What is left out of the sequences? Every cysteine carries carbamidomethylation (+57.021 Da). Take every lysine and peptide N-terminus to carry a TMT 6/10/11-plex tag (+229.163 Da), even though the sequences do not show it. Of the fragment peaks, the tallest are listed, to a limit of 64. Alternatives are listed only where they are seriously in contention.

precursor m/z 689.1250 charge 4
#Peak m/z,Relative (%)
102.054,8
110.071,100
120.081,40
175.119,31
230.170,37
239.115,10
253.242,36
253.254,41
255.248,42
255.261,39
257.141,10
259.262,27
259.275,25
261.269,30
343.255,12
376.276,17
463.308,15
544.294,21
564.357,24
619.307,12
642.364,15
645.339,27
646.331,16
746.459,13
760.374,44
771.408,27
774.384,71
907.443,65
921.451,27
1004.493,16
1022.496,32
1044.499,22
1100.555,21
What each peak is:
Imm-E 102.054
Imm-H 110.071
tag ion 230.170
b1 343.255
y1 376.276
y2 463.308
y3 564.357
b9++ 619.307
b4 642.364
y5-H2O 746.459
b5 771.408
b8 1100.555
Candidate: LPSDEPMTHVAVVTEGPSLTSK
Chance of being right: 0.90
Mods: only the fixed ones
Molecular formula: C115[13C]8H203N27[15N]2O39S
Precursor mass error: -0.5 ppm
Backbone bonds with an ion: 8 of 21
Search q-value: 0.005
Likely co-fragmented peptide: QGETEFTHFNWLGDR, charge 3, m/z 689.34; its peaks: y1 175.119, b3 544.294, b4 645.339, y5 646.331, y6 760.374, b5 774.384, y7 907.443, b6 921.451, b7 1022.496, y8 1044.499

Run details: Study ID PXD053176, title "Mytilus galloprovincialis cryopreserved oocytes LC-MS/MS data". The sample under study is from Mytilus galloprovincialis. Sample details: material: oocytes; multiplexed conditions: seawater control, DMSO 1.5 M, ethylene glycol 1.5 M, each cryoprotectant with flash freezing or monitored slow freezing; fraction: 4. The digest was prepared with trypsin. Spectrometer: LTQ Orbitrap Elite.